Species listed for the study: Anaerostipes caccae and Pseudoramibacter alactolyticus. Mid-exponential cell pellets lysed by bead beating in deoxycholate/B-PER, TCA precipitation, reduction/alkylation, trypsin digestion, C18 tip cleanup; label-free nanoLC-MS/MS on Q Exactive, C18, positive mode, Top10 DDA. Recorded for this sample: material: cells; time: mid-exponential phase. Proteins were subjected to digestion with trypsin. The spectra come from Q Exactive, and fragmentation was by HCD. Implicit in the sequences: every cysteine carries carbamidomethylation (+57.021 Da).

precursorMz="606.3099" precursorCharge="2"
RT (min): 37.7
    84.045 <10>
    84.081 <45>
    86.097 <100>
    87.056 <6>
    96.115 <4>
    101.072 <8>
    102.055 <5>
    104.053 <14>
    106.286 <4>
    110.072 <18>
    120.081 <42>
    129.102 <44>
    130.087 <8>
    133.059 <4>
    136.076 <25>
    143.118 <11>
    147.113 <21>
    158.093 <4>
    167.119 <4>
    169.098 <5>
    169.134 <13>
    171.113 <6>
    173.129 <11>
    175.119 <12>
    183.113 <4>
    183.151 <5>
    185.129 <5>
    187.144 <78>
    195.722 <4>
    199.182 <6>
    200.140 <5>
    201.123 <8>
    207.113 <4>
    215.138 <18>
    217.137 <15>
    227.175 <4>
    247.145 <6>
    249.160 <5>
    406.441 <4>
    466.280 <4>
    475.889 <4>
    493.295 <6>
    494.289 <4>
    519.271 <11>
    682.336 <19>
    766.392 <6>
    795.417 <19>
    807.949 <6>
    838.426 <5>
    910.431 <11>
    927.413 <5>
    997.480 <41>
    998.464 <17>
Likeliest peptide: TLSDLYACIR
Probability correct: 99%
Other contenders: none in contention
Modified residues: only the fixed ones; Molecular formula: C52H86N14O17S; Monoisotopic mass: 1210.6016 Da; Mass error: +3.0 ppm; Matched intensity: 48%; Cleavages seen: 6 of 9; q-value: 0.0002
Annotated peaks: {"175.119": "y1", "519.271": "y4", "682.336": "y5", "795.417": "y6", "910.431": "y7", "997.480": "y8", "215.138": "b2", "158.093": "y1-NH3", "187.144": "a2", "173.129": "LS-CO internal", "183.113": "LS-H2O internal", "201.123": "LS internal", "86.097": "immonium L/I", "136.076": "immonium Y"}